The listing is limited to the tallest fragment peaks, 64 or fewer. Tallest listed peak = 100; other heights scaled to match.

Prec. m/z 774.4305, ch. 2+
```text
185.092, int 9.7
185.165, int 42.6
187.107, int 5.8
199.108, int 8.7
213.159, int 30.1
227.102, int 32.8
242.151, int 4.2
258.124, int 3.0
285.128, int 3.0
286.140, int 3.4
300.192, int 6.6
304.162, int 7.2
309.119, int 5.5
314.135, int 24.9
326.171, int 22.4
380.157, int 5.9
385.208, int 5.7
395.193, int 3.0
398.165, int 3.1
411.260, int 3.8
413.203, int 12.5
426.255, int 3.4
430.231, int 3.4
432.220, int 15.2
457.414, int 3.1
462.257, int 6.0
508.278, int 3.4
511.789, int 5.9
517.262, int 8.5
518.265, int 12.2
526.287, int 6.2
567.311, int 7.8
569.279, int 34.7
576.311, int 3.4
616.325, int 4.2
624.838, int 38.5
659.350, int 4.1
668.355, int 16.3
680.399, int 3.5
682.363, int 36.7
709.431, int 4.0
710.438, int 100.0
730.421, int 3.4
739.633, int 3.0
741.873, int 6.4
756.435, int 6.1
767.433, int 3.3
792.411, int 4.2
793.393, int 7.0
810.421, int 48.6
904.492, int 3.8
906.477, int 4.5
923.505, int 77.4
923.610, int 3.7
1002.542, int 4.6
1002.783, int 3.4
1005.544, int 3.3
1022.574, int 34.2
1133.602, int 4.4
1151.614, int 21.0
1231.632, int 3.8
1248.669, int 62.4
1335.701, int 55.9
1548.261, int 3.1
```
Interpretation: IVSPEVLQLHQER (0.99)
Calculated monoisotopic mass: 1546.8467 Da; Precursor mass error: -0.2 ppm; Explained intensity: 77%; Bond coverage: 10 of 12; Organism: Chlorobaculum tepidum; Order not shown by the fragments: I1-V2, E12-R13
Fragment annotation:
int(SP) 185.092
a2 185.165
int(VS) 187.107
int(PE-CO) 199.108
b2 213.159
int(PE) 227.102
int(LQ) 242.151
b3 300.192
y2 304.162
int(SPE) 314.135
int(PEV) 326.171
int(VSPE) 413.203
y3 432.220
y7 2+ 462.257
b5-H2O 508.278
y8 2+ 511.789
b5 526.287
y9-H2O 2+ 567.311
y4 569.279
y9 2+ 576.311
y10-NH3 2+ 616.325
y10 2+ 624.838
y11-H2O 2+ 659.350
y11 2+ 668.355
int(PEVLQL) 680.399
y5 682.363
y6-H2O 792.411
y6-NH3 793.393
y6 810.421
y7-NH3 906.477
y7 923.505
y8-NH3 1005.544
y8 1022.574
y9-H2O 1133.602
y9 1151.614
y10-NH3 1231.632
y10 1248.669
y11 1335.701

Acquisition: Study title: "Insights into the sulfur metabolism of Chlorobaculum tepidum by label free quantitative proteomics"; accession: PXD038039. Source organism: Chlorobaculum tepidum TLS. Conditions of this sample: material: whole cell lysate; time: 40 hours post incubation. The sample was digested using trypsin. These are HCD spectra.